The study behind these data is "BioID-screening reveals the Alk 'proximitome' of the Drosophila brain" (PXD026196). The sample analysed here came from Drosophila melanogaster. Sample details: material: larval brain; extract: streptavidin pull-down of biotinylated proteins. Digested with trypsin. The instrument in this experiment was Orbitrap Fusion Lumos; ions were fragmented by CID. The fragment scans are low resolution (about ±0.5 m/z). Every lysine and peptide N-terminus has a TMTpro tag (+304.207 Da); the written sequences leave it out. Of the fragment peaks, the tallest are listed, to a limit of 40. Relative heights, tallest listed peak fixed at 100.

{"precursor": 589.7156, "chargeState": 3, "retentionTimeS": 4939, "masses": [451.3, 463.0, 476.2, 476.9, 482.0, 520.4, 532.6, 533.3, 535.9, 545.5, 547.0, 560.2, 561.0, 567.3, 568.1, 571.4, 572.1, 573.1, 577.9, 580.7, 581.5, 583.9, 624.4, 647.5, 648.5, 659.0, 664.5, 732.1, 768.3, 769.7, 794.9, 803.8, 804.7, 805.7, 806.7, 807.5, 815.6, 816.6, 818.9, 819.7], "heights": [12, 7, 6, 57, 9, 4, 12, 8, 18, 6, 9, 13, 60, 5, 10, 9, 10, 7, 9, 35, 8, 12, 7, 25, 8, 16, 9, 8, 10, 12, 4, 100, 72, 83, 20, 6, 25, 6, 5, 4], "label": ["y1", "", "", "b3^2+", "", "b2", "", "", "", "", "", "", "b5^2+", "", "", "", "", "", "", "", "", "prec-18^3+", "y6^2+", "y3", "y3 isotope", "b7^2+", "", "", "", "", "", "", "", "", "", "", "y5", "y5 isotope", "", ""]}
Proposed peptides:
1. SQKPAPVK, 0.90
Calculated mass: 1766.1236 Da; Precursor error: +0.8 ppm; Explained intensity: 31%; Cleavages seen: 4 of 7; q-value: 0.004; Observed mass: 1766.125 Da